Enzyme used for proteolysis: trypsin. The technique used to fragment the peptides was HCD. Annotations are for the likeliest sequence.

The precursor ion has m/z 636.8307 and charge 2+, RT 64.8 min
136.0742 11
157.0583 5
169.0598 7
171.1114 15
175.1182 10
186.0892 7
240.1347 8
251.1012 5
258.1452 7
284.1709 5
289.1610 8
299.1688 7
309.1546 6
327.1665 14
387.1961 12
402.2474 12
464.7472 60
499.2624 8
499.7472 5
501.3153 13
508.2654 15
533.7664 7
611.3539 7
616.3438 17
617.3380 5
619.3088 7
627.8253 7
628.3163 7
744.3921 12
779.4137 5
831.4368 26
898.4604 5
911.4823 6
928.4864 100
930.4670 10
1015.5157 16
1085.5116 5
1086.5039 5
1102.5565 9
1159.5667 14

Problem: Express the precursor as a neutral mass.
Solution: Applying (m/z − 1.00728) × 2 yields 1271.647 Da.

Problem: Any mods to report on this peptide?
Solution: Nope.

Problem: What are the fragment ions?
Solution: y1 +R (175.1182), y2 +N (289.1610), y3 +L (402.2474), y4 +V (501.3153), y5 +D (616.3438), y6 +Q (744.3921), y7 +S (831.4368), y8 +P (928.4864), y8^2 (464.7472), y9 +S (1015.5157), y9^2 (508.2654), y10 +S (1102.5565), y11 +G (1159.5667), b2 +LG (171.1114), b3 +S (258.1452), y9-H2O^2 (499.2624), y9-NH3^2 (499.7472), y10-NH3 (1085.5116), b3-H2O (240.1347), b4-H2O (327.1665), precursor-H2O^2 (627.8253), precursor-NH3^2 (628.3163)

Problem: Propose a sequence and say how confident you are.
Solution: LGSSPSQDVLNR
Chance of being right: 0.99

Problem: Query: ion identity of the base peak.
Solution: m/z 928.4864 corresponds to y8, i.e. the last 8 residues (PSQDVLNR), charge 1+.